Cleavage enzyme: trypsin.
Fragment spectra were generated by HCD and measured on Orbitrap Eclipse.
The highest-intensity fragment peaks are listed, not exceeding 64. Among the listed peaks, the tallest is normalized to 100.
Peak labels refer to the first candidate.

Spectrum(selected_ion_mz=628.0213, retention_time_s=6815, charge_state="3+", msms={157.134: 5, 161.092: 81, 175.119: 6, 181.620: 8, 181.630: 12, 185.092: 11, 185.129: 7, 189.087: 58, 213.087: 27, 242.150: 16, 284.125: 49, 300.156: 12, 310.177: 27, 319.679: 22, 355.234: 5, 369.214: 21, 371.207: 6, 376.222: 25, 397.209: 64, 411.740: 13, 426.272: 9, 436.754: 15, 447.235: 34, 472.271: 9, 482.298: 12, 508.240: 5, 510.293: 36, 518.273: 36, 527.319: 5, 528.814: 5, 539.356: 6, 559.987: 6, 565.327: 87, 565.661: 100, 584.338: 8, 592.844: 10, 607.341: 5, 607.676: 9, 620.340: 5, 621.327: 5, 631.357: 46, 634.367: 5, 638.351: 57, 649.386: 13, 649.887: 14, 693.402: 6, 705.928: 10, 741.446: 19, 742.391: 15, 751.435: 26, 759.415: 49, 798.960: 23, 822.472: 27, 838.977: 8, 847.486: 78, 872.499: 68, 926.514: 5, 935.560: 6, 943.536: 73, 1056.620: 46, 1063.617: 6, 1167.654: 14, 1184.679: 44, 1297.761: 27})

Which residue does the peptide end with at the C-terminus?
Residue: lysine (K).

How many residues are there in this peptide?
Its length is 17 residues.

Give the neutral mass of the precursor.
(m/z − 1.00728) × 3 = 1881.042 Da.

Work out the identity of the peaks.
mz,ion
157.134,internal AL-CO
161.092,a2
185.092,internal SP
185.129,internal AL
189.087,b2
213.087,internal PD
242.150,internal IQ
284.125,internal PDA
300.156,internal DAL
310.177,y2
355.234,internal LIQ
397.209,internal PDAL
426.272,internal ALIQ
436.754,y7++
447.235,y3
472.271,y8++
510.293,internal PDALI
518.273,y4
528.814,y9++
565.327,y15+++
565.661,y15+++ 13C
592.844,y10++
631.357,y5
638.351,internal PDALIQ
649.386,y11++
649.887,y11++ 13C
705.928,y12++
741.446,y13++
742.391,y6-NH3
759.415,y6
798.960,y14++
838.977,y15-NH3++
847.486,y15++
872.499,y7
926.514,y8-NH3
943.536,y8
1056.620,y9
1167.654,y10-NH3
1184.679,y10
1297.761,y11

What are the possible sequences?
- TSPDALIQLALQLAHYK 99%